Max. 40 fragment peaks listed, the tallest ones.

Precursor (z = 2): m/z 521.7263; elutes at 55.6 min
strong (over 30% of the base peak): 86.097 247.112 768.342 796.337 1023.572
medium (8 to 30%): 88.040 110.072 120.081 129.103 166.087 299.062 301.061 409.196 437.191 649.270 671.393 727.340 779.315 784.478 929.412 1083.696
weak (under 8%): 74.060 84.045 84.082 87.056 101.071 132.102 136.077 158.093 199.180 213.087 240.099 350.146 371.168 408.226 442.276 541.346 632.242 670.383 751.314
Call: NANHPDFPM
ID confidence: very likely
Modifications: none
Calculated monoisotopic mass: 1041.4338 Da
Backbone bonds with an ion: 3 of 8
Protein match: Cytoplasmic dynein 1 heavy chain 1 (DYNC1H1, Q14204)
Precursor neutral mass: 1041.438 Da
Ions assigned: {"247.112": "y2", "796.337": "b7", "768.342": "a7", "437.191": "b4", "120.081": "immonium F", "649.270": "b6", "779.315": "b7-NH3", "110.072": "immonium H", "409.196": "a4", "88.040": "immonium D", "632.242": "b6-NH3", "158.093": "a2", "213.087": "PD internal", "87.056": "a1", "350.146": "HPD internal"}

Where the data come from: Sample species: Homo sapiens. The sample: extract: MHC class I immunoprecipitated peptides. A protease was not used on the sample before the peptides were measured. Instrument of acquisition: orbitrap.